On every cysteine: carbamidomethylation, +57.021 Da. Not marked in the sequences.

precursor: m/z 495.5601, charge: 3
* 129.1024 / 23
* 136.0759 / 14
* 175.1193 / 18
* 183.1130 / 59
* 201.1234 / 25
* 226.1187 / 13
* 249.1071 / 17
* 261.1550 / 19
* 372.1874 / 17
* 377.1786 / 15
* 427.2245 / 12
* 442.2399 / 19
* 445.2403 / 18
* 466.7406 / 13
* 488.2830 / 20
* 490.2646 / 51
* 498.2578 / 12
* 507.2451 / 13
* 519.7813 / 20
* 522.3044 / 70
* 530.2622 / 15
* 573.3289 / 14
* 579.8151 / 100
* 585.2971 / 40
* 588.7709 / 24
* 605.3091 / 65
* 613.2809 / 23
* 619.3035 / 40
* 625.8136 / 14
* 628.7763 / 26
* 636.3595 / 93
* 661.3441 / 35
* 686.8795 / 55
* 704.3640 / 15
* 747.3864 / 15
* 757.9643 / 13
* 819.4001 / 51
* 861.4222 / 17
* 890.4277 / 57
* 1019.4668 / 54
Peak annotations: y1 at 175.1193, y3 at 377.1786, y4 at 490.2646, y5 at 619.3035, y6 at 747.3864, y8 2+ at 466.7406
Peptide call: M[Oxidation]EFEANKELSDR
Conf.: good, 90%
PTMs: oxidation on M1
Theoretical neutral mass: 1483.6613 Da
Bond coverage: 6 of 11
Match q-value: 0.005
Protein match: NADH dehydrogenase [ubiquinone] 1 beta subcomplex subunit 9 (PPAR00522_LOCUS1245, A0A7S0UJY7)
Protein positions: 45-56
Residues whose order the peaks leave open: M1-E4, A5-N6, S10-D11

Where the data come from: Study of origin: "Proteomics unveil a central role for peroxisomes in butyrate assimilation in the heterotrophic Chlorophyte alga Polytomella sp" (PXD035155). Taxonomy: Polytomella sp. SAG 198.80. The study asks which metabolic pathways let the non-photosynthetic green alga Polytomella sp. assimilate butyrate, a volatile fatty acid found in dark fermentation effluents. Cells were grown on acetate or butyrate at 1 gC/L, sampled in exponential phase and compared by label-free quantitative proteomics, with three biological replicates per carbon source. The sample: strain: SAG 198.80; material: cells; medium: HBP medium with butyrate (1 gC/L); time: exponential growth phase. Digest: trypsin. Mass spectrometer used: Q Exactive HF.